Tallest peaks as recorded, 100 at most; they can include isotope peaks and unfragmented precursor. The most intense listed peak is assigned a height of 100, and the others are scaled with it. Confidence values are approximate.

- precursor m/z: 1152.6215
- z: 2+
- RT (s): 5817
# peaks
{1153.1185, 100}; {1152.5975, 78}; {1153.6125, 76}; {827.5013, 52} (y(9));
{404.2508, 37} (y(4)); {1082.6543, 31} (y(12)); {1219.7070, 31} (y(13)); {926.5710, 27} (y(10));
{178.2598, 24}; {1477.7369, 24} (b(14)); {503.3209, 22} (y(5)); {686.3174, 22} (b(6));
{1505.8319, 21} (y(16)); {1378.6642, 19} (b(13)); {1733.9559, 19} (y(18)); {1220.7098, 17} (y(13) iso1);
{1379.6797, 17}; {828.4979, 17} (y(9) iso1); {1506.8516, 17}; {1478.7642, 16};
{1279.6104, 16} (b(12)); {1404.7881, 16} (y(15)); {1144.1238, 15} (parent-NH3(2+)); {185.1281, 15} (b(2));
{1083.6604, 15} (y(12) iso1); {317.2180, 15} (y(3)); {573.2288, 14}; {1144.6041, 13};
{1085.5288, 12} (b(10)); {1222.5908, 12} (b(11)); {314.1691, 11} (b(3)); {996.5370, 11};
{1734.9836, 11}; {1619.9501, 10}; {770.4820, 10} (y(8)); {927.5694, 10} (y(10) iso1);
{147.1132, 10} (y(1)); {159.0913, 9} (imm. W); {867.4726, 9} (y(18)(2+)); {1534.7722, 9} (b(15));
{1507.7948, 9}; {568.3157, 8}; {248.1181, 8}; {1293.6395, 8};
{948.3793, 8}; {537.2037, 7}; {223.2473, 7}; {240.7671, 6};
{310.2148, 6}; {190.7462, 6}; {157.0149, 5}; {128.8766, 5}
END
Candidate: IAEWADITNAHGVVGPGIVSGLK
Probability correct: 99%
Other candidates: none
PTMs: none
Monoisotopic mass: 2303.2274 Da
Precursor mass error: +0.5 ppm
Share of listed intensity explained: 53%
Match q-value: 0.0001
Measured neutral mass: 2303.228 Da
Order not fixed by the main ion series: I1-A2, W4-A5, N9-A10, P16-I18, G21-L22

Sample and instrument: The sample: organism: Saccharomyces cerevisiae. Digestion enzyme: trypsin. Fragmentation used: HCD.